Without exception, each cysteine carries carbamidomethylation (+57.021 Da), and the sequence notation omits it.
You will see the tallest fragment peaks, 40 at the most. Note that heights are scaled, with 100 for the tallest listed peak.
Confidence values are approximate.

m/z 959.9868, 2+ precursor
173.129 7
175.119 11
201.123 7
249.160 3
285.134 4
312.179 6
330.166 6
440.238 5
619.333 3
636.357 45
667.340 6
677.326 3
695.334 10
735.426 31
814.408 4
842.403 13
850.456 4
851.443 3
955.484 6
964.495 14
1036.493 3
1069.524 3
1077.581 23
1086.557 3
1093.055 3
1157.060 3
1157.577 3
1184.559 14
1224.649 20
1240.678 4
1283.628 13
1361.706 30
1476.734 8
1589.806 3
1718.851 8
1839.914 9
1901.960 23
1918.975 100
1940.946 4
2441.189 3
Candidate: TVELDHFLNDVPVQHR
Confidence in the match: 90%
Calculated mass: 1917.9697 Da
Precursor error: -5.6 ppm
Intensity explained: 86%
Bond coverage: 13 of 15
Protein: Gelsolin-like domain-containing protein (NEMVEDRAFT_v1g98476, A7RZ88)
Taxon: Nematostella vectensis
Precursor neutral mass: 1917.959 Da
Stretches of unproven order: T1-V2, P12-V13
Fragment matches:
173.129 7 a2
175.119 11 y1
201.123 7 b2
249.160 3 ?
285.134 4 HF internal
312.179 6 y2
330.166 6 b3
440.238 5 y3
619.333 3 y5-NH3
636.357 45 y5
667.340 6 a6
677.326 3 b6-H2O
695.334 10 b6
735.426 31 y6
814.408 4 a7
842.403 13 b7
850.456 4 y7
851.443 3 ?
955.484 6 b8
964.495 14 y8
1036.493 3 ?
1069.524 3 b9
1077.581 23 y9
1086.557 3 ?
1093.055 3 ?
1157.060 3 ?
1157.577 3 ?
1184.559 14 b10
1224.649 20 y10
1240.678 4 ?
1283.628 13 b11
1361.706 30 y11
1476.734 8 y12
1589.806 3 y13
1718.851 8 y14
1839.914 9 ?
1901.960 23 ?
1918.975 100 parent
1940.946 4 ?
2441.189 3 ?

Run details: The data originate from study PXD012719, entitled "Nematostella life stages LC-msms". Species of origin: Nematostella vectensis. Enzyme: trypsin. Data acquired on Q Exactive. Fragment peaks have been charge-reduced to 1+ wherever their charge could be determined.